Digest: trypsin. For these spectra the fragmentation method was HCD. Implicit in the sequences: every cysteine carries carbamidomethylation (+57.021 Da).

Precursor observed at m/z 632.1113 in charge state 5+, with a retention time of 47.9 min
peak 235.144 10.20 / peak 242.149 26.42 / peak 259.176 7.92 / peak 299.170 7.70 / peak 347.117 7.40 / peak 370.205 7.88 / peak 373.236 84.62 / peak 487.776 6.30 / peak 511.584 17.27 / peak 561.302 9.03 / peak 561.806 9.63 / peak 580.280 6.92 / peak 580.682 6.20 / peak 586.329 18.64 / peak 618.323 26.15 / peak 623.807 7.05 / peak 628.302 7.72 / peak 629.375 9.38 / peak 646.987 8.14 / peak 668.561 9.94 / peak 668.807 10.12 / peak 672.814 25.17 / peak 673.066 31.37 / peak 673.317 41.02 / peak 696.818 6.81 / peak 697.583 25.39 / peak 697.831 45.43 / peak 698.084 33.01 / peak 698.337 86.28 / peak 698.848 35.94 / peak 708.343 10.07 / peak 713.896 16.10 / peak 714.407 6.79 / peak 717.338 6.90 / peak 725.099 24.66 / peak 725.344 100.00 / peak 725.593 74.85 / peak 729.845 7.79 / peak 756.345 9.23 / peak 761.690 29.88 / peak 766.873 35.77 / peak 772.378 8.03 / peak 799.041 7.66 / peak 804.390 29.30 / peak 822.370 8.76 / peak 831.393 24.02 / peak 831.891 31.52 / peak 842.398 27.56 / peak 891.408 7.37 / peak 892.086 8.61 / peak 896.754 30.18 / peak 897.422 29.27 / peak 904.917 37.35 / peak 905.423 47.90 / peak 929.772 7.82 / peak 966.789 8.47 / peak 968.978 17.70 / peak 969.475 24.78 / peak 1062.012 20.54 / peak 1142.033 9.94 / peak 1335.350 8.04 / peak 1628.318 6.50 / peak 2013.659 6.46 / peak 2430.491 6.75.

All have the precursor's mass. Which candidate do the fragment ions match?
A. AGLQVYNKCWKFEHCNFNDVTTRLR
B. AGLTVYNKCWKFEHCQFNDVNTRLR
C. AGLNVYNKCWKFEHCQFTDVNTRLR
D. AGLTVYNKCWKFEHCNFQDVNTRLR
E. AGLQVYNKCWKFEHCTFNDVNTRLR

Candidate A, AGLQVYNKCWKFEHCNFNDVTTRLR.

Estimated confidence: 99%
Peak identities: b(3) (242.15), int(GLQ) (299.17), int(CW) (347.12), b(4) (370.21), y(6)^2 (373.24), y(8)^2 (487.78), y(12)^3 (511.58), y(9)^2 (561.30), y(9)^2 M+1 (561.81), y(10)^2 (618.32), y(5)-NH3 (629.38), y(11)^2 (698.34), y(16)^3 (708.34), y(17)^3 (761.69), y(12)^2 (766.87), y(18)^3 (804.39), y(13)^2 (831.39), y(13)^2 M+1 (831.89), y(19)^3 (842.40), y(20)^3 (896.75), y(14)^2 (904.92), y(14)^2 M+1 (905.42), y(21)^3 (929.77), y(15)^2 (968.98), y(15)^2 M+1 (969.48), y(16)^2 (1062.01), y(17)^2 (1142.03)